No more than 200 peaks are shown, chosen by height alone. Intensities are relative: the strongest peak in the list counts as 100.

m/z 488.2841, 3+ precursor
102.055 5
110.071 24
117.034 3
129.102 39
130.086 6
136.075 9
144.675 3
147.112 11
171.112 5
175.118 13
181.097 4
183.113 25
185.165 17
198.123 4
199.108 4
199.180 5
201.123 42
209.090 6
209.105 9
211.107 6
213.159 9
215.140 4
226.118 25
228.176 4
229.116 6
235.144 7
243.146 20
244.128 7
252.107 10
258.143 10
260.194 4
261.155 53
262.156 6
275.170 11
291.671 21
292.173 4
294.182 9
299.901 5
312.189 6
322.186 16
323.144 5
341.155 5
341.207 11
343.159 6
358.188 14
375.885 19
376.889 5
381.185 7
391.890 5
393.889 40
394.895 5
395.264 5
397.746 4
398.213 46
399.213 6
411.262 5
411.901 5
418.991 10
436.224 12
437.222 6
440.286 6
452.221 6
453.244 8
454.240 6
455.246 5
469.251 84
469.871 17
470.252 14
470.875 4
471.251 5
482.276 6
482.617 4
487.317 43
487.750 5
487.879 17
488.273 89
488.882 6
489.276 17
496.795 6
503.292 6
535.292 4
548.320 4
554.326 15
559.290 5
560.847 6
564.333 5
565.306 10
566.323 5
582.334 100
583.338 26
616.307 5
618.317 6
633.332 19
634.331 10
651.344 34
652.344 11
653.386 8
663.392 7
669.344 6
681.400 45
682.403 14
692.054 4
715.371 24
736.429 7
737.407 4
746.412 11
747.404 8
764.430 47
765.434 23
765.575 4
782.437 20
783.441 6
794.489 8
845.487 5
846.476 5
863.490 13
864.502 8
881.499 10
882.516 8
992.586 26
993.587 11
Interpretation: EVNKPTLVIAHNK (confidence 99%)
Monoisotopic mass: 1461.8304 Da
Mass error: +0.1 ppm
Bonds covered: 10 of 12
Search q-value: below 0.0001
Fragment annotation:
147.112  y(1) +K
261.155  y(2) +N
398.213  y(3) +H
469.251  y(4) +A
582.334  y(5) +I
291.671  y(5)²⁺
681.400  y(6) +V
341.207  y(6)²⁺
794.489  y(7) +L
397.746  y(7)²⁺
992.586  y(9) +PT
496.795  y(9)²⁺
560.847  y(10)²⁺ +K
229.116  b(2) +EV
343.159  b(3) +N
782.437  b(7)
881.499  b(8) +V
129.102  y(1)-H2O
130.086  y(1)-NH3
243.146  y(2)-H2O
244.128  y(2)-NH3
381.185  y(3)-NH3
452.221  y(4)-NH3
565.306  y(5)-NH3
211.107  b(2)-H2O
453.244  b(4)-H2O
651.344  b(6)-H2O
764.430  b(7)-H2O
863.490  b(8)-H2O
102.055  a(1)
201.123  a(2)
482.276  precursor-H2O³⁺
171.112  int(PT-CO)
181.097  int(PT-H2O)
185.165  int(LV-CO)
199.108  int(PT)
209.105  int(AH)
213.159  int(LV)
215.140  int(TL)
252.107  int(HN)
294.182  int(PTL-H2O)
312.189  int(PTL)
322.186  int(IAH)
323.144  int(AHN)
411.262  int(PTLV)
440.286  int(KPTL)
110.071  Imm-H
262.156  y(2) iso1
292.173  y(5)²⁺ iso1
399.213  y(3) iso1
470.252  y(4) iso1
471.251  y(4) iso2
583.338  y(5) iso1
652.344  b(6)-H2O iso1
682.403  y(6) iso1
765.434  b(7)-H2O iso1
783.441  b(7) iso1
993.587  y(9) iso1

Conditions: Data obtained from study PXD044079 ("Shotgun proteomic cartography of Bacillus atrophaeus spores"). The biological source of the sample is Bacillus atrophaeus ATCC 9372. The peptides result from digestion with trypsin. Instrument = Q Exactive HF.